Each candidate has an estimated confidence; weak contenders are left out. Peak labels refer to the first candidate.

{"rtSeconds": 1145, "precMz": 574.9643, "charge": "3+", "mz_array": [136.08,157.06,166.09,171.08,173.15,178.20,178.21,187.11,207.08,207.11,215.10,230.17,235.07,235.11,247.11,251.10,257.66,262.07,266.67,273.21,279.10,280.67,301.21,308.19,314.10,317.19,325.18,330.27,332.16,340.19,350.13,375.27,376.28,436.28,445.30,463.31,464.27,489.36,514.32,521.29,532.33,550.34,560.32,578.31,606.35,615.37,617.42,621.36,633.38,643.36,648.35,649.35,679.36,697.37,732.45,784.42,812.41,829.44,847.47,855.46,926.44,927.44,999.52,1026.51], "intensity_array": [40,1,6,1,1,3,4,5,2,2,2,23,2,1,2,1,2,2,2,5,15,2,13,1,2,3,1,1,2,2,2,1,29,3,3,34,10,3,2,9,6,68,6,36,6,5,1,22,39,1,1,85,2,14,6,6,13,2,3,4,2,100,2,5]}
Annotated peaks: 376.28 = y1 +K(tmt), 463.31 = y2 +S, 550.34 = y3 +S, 697.37 = y4 +M(ox), 301.21 = b1 +(tmt)-A, 464.27 = b2 +Y, 521.29 = b3 +G, 578.31 = b4 +G, 649.35 = b5 +A, 812.41 = b6 +Y, 927.44 = b7 +D, 1026.51 = b8 +V, 445.30 = y2-H2O, 532.33 = y3-H2O, 266.67 = y3-H2O^2, 633.38 = y4-CH4SO, 679.36 = y4-H2O, 340.19 = y4-H2O^2, 732.45 = y5-CH4SO, 847.47 = y6-CH4SO, 273.21 = a1, 436.28 = a2, 621.36 = a5, 784.42 = a6, 187.11 = DV-CO internal, 207.08 = M(ox)S-CO internal, 207.11 = AY-CO internal, 215.10 = DV internal, 235.07 = M(ox)S internal, 235.11 = AY internal, 247.11 = VM(ox) internal, 251.10 = YD-CO internal, 279.10 = YD internal, 350.13 = AYD internal, 136.08 = imm. Y, 230.17 = tag ion
Leading candidate: (tmt)-AYGGAYDVM(ox)SSK(tmt) - 99%
Error: +0.6 ppm
Matched intensity: 90%
Backbone bonds with an ion: 11 of 11
Protein: Propionyl-CoA carboxylase beta chain, mitochondrial (Pccb, Q99MN9)
Protein positions: 436-447
Species: Mus musculus
Residues whose order the peaks leave open: none

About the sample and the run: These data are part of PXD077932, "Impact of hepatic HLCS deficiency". Organism of origin: Mus musculus. Proteins were proteolysed with trypsin. Fragmentation was carried out by HCD, with Orbitrap Fusion Lumos as the instrument.